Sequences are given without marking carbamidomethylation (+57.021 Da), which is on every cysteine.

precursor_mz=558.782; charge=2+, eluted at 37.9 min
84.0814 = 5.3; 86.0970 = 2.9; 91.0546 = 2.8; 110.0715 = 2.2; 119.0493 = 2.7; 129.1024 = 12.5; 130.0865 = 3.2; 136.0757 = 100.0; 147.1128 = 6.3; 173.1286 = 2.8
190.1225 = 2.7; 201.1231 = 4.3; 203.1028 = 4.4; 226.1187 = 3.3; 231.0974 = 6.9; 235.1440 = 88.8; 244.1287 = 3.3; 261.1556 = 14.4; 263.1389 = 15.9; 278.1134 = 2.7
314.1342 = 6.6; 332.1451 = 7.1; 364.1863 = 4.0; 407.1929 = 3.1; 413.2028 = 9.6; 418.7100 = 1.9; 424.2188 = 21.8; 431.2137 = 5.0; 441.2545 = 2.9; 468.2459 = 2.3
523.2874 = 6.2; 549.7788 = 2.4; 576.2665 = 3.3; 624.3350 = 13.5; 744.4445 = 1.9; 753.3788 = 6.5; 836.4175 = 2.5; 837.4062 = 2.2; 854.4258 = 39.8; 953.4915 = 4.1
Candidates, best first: {"YVTETVYNK": "99%"}
Formula: C51H77N11O17 | Bond coverage: 8 of 8 | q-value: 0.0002
Ion assignments: 136.0757 immonium Y; 235.1440 a(2); 854.4258 y(7); 424.2188 y(3); 263.1389 b(2); 261.1556 y(2); 624.3350 y(5); 129.1024 y(1)-H2O; 332.1451 internal TET; 231.0974 internal TE; 314.1342 internal TET-H2O; 753.3788 y(6); 147.1128 y(1); 523.2874 y(4); 84.0814 immonium K-NH3; 431.2137 internal VTET; 203.1028 internal TE-CO; 201.1231 internal VT; 953.4915 y(8); 364.1863 b(3); 576.2665 b(5)-H2O; 244.1287 y(2)-NH3; 130.0865 y(1)-NH3; 407.1929 y(3)-NH3; 173.1286 internal VT-CO; 278.1134 internal YN; 836.4175 y(7)-H2O; 549.7788 p-H2O^2; 468.2459 y(8)-H2O^2; 837.4062 y(7)-NH3; 418.7100 y(7)-H2O^2

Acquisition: Source organism: Segatella baroniae B14. Sample conditions: strain: B14; material: cells; medium: M2-B. Protease: trypsin. Fragmentation was carried out by HCD, with Q Exactive HF as the instrument.